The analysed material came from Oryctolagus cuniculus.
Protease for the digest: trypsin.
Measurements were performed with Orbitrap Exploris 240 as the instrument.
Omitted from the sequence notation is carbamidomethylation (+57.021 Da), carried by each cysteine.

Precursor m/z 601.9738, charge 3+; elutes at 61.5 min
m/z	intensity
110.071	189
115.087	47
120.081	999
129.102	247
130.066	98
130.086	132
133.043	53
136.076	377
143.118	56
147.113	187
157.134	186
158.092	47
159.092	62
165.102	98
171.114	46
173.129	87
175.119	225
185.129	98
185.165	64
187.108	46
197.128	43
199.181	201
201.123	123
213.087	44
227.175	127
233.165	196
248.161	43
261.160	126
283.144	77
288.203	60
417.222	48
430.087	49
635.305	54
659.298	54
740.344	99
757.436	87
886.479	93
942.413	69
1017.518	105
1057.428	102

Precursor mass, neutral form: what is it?
1802.900 Da, calculated as (m/z − 1.00728) × 3.

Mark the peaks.
175.119 -> y1 +R, 417.222 -> y3 +NQ, 740.344 -> y6 +HAD, 1057.428 -> y9 +DSD, 659.298 -> y11^2 +FI, 227.175 -> b2 +IL, 158.092 -> y1-NH3, 199.181 -> a2, 233.165 -> internal LF-CO, 261.160 -> internal LF, 110.071 -> immonium H, 120.081 -> immonium F

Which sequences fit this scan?
ILFIFIDSDHADNQR
Estimated probability: 99%
Next best: n/a

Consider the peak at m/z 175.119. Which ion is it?
The peak at m/z 175.119 is y1: the last residue (R), charge 1+.

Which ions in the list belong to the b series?
b2.